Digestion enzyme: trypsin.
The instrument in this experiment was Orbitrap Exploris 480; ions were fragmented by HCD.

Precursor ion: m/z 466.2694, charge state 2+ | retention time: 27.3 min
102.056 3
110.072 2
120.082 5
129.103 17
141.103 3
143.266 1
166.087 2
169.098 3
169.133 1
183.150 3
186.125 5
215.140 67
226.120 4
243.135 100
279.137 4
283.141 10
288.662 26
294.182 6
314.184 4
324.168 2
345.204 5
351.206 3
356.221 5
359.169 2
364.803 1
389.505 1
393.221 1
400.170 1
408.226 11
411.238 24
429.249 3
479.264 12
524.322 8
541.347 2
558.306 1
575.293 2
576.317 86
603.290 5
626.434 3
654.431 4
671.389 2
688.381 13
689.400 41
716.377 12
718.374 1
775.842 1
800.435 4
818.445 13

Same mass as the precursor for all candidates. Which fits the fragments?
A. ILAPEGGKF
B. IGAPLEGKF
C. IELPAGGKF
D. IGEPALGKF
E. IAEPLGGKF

Candidate C. Per candidate, the matched b and y ions number 5 for A, 4 for B, 12 for C, 4 for D and 5 for E.

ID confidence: almost certain
Fragment annotation: immonium E at 102.06; immonium F at 120.08; int PA-CO at 141.10; y(1) at 166.09; int PA at 169.10; int GK at 186.13; a(2) at 215.14; int PAG at 226.12; b(2) at 243.14; int PAGG at 283.14; y(6)++ at 288.66; y(2) at 294.18; int AGGK at 314.18; y(7)++ at 345.20; y(3) at 351.21; b(3) at 356.22; y(4) at 408.23; int PAGGK at 411.24; y(5) at 479.26; y(6) at 576.32; y(7) at 689.40; y(8)-H2O at 800.44; y(8) at 818.45